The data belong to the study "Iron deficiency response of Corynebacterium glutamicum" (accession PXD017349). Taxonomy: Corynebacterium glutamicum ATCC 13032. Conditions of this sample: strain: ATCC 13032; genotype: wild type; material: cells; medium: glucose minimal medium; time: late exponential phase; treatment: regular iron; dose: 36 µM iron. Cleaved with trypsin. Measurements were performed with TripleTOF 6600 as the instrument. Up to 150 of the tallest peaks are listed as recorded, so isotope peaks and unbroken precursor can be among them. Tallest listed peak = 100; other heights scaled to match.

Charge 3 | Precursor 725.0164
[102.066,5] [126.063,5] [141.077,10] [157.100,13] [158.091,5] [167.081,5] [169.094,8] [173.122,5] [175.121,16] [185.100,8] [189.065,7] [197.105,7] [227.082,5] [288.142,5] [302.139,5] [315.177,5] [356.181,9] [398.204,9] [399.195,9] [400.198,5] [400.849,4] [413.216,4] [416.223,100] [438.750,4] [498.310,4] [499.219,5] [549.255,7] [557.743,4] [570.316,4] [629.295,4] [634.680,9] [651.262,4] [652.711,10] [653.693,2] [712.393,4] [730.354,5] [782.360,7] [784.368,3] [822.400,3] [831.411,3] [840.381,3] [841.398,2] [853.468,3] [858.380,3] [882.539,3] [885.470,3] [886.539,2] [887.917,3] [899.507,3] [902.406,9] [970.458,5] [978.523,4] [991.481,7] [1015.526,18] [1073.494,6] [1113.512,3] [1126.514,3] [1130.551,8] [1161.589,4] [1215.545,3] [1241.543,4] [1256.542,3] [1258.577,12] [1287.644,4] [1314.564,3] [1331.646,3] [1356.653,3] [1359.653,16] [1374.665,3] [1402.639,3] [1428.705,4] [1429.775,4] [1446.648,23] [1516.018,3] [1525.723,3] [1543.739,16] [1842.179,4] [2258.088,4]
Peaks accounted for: 175.121 y1 +R, 416.223 y4 +PGS, 887.917 y16²⁺, 399.195 b4, 1258.577 b12, 1543.739 b14 +RE, 158.091 y1-NH3, 1241.543 b12-NH3, 1525.723 b14-H2O, 400.198 b4+i
Possible identities:
- [+42.0106]-TAPSTQDLATTEREVDPGSR | 90%
Mods: acetylation on the N-terminus
Elemental formula: C88H145N27O37
Error: -1.0 ppm
Intensity explained: 32%
Protein match: RNA polymerase sigma factor (Cgl1919, Q79VF3)
Location: 2-21
Species: Corynebacterium glutamicum
Neutral mass: 2172.027 Da